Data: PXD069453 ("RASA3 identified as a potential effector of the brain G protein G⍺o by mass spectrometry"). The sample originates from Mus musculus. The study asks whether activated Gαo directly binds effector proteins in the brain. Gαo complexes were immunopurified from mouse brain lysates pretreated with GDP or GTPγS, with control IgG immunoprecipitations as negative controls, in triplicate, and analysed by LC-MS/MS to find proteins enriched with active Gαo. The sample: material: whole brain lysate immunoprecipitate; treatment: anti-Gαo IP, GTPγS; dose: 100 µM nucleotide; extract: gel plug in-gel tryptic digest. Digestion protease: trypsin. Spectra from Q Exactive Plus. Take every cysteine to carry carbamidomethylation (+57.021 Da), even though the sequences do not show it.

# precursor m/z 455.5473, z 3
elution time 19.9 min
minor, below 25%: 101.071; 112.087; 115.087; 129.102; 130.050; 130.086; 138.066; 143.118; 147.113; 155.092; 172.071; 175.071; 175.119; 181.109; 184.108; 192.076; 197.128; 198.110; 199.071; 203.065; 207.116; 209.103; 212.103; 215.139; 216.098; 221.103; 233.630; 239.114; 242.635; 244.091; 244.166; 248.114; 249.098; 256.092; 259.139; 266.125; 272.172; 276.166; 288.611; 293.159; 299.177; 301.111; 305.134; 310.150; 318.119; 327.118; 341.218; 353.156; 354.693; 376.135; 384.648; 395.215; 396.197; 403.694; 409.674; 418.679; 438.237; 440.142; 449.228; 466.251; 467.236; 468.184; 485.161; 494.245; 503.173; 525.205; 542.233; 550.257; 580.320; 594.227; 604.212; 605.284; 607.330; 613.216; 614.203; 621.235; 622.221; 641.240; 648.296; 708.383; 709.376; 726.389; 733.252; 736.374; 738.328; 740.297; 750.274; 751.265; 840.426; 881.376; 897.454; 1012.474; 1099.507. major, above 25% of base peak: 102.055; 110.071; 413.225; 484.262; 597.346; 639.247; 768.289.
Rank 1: HQSDGNEIAHTR
Reliability: almost certain
Mods: none | Calculated mass: 1363.6229 Da | Backbone bonds with an ion: 10 of 11 | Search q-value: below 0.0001 | From protein: Signal-induced proliferation-associated 1-like protein 1 (Sipa1l1, Q8C0T5) | Residues: 1485-1496 | Protein's organism: Mus musculus | Observed mass: 1363.620 Da
Peak annotations: y4 484.26; H immonium 110.07; b7 768.29; y3 413.23; b6 639.25; E immonium 102.06; y5 597.35; b2 266.13; y2 276.17; y1 175.12; b5 525.21; internal-AH 209.10; b2-NH3 249.10; y3 2+ 207.12; b4 468.18; y4 2+ 242.64; y6 726.39; b7-NH3 751.27; y4-NH3 467.24; a7 740.30; b6-NH3 622.22; y8 2+ 449.23; b7-H2O 750.27; y4-H2O 466.25; b2-H2O 248.11; y6-H2O 708.38; y6-H2O 2+ 354.69; b6-H2O 621.24; y3-NH3 396.20; b3 353.16; y3-H2O 2+ 198.11; y2-NH3 259.14; y3-H2O 395.22; internal-GN 172.07; y5 2+ 299.18; internal-HT 239.11; Q immonium 101.07; y8 897.45; internal-AHT 310.15; y11-H2O 2+ 605.28; b7 2+ 384.65; internal-HT-H2O 221.10; internal-SD 203.07; R-NH3 immonium 112.09; internal-NE 244.09; y5-NH3 580.32; internal-QS 216.10; y9 1012.47; b7-NH3 2+ 376.14; b8 881.38; y4-H2O 2+ 233.63; internal-SD-CO 175.07; internal-AH-CO 181.11; internal-GNE 301.11; y7 840.43; y10 1099.51; y10 2+ 550.26